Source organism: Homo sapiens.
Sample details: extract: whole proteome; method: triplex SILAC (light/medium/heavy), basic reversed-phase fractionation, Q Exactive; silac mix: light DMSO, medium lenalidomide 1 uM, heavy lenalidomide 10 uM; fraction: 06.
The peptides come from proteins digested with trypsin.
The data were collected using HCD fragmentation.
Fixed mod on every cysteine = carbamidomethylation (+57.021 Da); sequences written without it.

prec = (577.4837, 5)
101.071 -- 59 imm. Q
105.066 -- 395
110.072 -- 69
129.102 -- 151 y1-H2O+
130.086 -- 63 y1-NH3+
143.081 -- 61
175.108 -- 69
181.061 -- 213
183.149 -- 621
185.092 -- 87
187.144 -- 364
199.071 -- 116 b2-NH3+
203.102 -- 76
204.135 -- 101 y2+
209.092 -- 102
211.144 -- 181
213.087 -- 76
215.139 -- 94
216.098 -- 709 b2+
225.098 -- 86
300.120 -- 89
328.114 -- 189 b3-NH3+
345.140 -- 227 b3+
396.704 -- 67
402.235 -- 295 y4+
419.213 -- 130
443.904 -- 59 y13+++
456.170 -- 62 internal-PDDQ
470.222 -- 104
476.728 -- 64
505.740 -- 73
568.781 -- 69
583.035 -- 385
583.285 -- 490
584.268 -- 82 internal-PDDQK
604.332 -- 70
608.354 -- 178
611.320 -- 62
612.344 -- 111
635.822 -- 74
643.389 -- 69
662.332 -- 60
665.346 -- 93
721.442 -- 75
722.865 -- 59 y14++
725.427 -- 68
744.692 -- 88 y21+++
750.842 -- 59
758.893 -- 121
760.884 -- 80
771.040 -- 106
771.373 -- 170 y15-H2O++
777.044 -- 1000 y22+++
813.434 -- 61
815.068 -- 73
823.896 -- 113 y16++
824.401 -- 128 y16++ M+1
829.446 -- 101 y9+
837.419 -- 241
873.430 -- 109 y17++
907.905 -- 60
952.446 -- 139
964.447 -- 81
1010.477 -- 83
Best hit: SQEPIPDDQKVSDDDKEKGEGALPTGK (high)
Formula: C120H195N33O49 | Cleavages seen: 11 of 26 | Neutral mass: 2882.382 Da | Residues whose order the peaks leave open: S1-Q2, P4-I5, D7-K10, S12-D13, D15-K18, G19-L23, P24-T25, G26-K27